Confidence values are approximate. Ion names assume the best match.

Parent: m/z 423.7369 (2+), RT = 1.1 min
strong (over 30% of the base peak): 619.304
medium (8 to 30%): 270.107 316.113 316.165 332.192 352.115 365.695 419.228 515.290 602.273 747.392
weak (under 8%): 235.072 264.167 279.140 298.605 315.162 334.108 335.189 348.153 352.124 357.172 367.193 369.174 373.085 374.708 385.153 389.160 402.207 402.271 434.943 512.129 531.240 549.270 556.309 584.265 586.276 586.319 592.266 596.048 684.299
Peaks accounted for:
y6	619.304
y4	419.228
y7	747.392
y3	332.192
y7-NH3^2	365.695
b5	515.290
y6-NH3	602.273
y5-NH3	531.240
b6	586.319
y3-NH3	315.162
Ranking:
1. VKAESANK (99%)
Formula: C35H63N11O13; Calculated mass: 845.4607 Da; Matched intensity: 51%; Cleavages seen: 5 of 7; Protein match: Non-motile and phage-resistance protein (pleC, P37894); Protein positions: 592-599; Residues whose order the peaks leave open: A3-E4, N7-K8

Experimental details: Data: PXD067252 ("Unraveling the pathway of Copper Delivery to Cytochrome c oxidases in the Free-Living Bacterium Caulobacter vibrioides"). The sample was prepared from Caulobacter vibrioides NA1000. Sample details: strain: NA1000; material: whole cells. Protein digestion was performed with trypsin. The instrument used was timsTOF Pro.